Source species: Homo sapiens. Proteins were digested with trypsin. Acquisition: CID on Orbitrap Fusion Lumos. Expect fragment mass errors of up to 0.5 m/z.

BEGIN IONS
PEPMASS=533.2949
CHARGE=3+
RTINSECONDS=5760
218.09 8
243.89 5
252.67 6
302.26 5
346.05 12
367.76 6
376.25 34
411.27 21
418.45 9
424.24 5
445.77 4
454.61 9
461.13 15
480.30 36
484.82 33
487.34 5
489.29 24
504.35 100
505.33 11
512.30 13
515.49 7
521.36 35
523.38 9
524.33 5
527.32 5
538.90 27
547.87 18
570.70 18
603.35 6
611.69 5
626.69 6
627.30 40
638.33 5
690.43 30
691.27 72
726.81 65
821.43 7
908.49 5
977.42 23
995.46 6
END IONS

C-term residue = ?
K, that is, lysine.

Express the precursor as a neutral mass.
It comes to 1596.863 Da, via (m/z − 1.00728) × 3.

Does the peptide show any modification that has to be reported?
Yes; a TMT 6/10/11-plex tag on the N-terminus and a TMT 6/10/11-plex tag on K10.

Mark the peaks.
y1	376.25
y2	504.35
y2^2	252.67
y3^2	302.26
b5	821.43
b5^2	411.27
b7	995.46
b8^2	547.87
y2-NH3	487.34
b7-H2O	977.42
b7-H2O^2	489.29
b8-H2O^2	538.90
y4^2 or b4^2	346.05
b6^2 or y6^2	454.61
y4 or b4	690.43
p-H2O^3	527.32
y2 M+1	505.33

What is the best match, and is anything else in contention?
1. [TMT6plex]-IESMMSSVQK[TMT6plex] - 0.99

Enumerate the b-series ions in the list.
b5, b7 and b8.

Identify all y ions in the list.
y1, y2 and y3.

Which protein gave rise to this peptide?
Poly(ADP-ribose) glycohydrolase (PARG, Q86W56), residues 106 to 115.

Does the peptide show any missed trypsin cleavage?
Zero.